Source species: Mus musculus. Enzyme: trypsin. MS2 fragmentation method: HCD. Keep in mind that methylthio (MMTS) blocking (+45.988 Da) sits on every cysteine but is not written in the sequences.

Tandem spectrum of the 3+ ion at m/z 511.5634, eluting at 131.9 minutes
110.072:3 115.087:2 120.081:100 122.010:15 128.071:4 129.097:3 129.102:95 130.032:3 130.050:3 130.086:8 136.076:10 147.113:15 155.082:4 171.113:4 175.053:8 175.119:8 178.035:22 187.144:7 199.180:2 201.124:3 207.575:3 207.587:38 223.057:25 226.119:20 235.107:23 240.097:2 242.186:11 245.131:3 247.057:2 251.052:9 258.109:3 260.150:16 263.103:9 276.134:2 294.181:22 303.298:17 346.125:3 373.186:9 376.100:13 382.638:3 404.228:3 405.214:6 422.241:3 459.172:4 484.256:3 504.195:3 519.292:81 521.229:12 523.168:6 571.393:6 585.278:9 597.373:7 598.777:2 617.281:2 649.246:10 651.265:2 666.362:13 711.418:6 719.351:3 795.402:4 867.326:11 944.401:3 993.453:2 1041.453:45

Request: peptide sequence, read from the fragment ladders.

Since the precursor at m/z 511.5634 has charge 3+, its neutral mass is 1531.668 Da.

For the y series, read from the C-terminus and start from water plus a proton (19.018):
y1 147.113: +128.095 = K
y2 294.181: +147.068 = F
y3 422.241: +128.060 = Q
y4 519.292: +97.051 = P
y5 666.362: +147.070 = F
y6 795.402: +129.040 = E
y7 944.401: +148.999 = C(+45.99)
y8 1041.453: +97.052 = P
Step from the final y ion to the whole peptide (MH+): 491.22 = a stretch of undetermined residues

Reading from the N-terminal end, the b series starts at a proton (1.007):
b2 251.052: +250.045 = a gap (could be C(+45.99) + T, in either order)
b(n) 867.326: +616.274 = a stretch of undetermined residues

Between the cleavages of b 251.052 and y 1041.453, by the precursor mass: 241.18 = a gap (could be K + L/I, in either order)

These steps get as far as <250.045><241.18>PCEFPQFK, leaving the gaps open.

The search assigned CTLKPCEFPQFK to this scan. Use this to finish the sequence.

C[+45.9877]T weighs 250.045, for the gap of 250.045.
LK weighs 241.179, for the gap of 241.18.
Peptide mass: 1531.670 Da (calculated).

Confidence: firm
Fragment assignments:
147.113 → y1
294.181 → y2
422.241 → y3
519.292 → y4
260.150 → y4 2+
666.362 → y5
795.402 → y6
944.401 → y7
1041.453 → y8
521.229 → y8 2+
585.278 → y9 2+
251.052 → b2
867.326 → b7
129.102 → y1-H2O
130.086 → y1-NH3
404.228 → y3-H2O
405.214 → y3-NH3
346.125 → b3-H2O
122.010 → a1
223.057 → a2
226.119 → internal PQ
242.186 → internal LK
245.131 → internal FP
247.057 → internal PC
276.134 → internal QF
373.186 → internal FPQ
376.100 → internal PCE
504.195 → internal KPCE
523.168 → internal PCEF
120.081 → immonium F